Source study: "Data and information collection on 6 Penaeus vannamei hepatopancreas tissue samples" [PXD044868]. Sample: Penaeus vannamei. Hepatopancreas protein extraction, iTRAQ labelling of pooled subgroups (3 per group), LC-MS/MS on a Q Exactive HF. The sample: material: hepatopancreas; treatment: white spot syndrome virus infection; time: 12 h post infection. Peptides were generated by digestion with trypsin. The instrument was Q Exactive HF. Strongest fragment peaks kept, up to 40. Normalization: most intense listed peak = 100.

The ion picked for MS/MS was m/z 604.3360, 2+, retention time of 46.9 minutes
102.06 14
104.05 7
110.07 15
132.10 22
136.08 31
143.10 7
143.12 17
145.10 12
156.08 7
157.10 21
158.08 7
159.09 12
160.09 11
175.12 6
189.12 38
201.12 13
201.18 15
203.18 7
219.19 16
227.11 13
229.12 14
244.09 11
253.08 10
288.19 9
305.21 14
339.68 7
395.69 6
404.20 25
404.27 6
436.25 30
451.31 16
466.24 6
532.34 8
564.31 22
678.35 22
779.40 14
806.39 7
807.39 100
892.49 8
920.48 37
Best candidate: (itraq8)-MQNEIVGL (firm, 99%)
Mods: an iTRAQ 8-plex tag on the N-terminus | Formula: C45[13C]7H90N13[15N]O16S | Theoretical neutral mass: 1206.6585 Da | Share of listed intensity explained: 54% | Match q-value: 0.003 | Neutral mass: 1206.657 Da | Peptide ends: one end was not made by the enzyme | Order not shown by the fragments: none
What each peak is:
102.06,imm. E
104.05,imm. M
132.10,y1
157.10,internal VG
189.12,y2
244.09,internal NE
288.19,y3
436.25,b1
564.31,b2
678.35,b3
779.40,a4
807.39,b4
892.49,a5
920.48,b5